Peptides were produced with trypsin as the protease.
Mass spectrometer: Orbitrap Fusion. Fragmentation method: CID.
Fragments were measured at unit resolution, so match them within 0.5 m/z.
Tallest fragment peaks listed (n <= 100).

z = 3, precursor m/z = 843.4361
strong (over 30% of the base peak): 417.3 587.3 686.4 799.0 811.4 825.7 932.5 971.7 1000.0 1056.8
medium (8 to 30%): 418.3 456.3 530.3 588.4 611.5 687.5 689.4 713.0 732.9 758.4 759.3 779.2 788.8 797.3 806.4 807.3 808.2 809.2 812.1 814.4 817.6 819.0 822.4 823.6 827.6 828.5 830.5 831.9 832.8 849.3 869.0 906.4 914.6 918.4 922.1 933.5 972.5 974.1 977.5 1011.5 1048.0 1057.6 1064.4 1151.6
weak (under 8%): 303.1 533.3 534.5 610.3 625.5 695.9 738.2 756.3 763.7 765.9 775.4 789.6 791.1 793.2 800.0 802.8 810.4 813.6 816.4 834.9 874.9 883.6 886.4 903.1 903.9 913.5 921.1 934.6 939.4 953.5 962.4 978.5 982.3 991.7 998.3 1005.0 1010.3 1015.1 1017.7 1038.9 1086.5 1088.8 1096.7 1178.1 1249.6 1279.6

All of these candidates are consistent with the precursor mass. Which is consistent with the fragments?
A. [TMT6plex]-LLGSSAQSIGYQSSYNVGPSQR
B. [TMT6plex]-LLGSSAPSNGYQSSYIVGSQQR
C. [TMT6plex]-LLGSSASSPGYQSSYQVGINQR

The answer is C.

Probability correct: 99%
Identified fragments:
- 303.1: y2+
- 417.3: y3+
- 418.3: y3+ isotope
- 456.3: b2+
- 530.3: y4+
- 587.3: y5+
- 588.4: y5+ isotope
- 625.5: b11++
- 686.4: y6+
- 689.4: b12++
- 713.0: y12-H2O++
- 732.9: b13++
- 758.4: b6+
- 799.0: y14++
- 814.4: y7+
- 827.6: b7-H2O+
- 914.6: b8-H2O+
- 932.5: b8+
- 933.5: b8+ isotope
- 971.7: b17++
- 977.5: y8+
- 978.5: y8+ isotope
- 1000.0: b18++
- 1011.5: b9-H2O+
- 1056.8: b19++
- 1064.4: y9+
- 1086.5: b10+
- 1151.6: y10+
- 1249.6: b11+
- 1279.6: y11+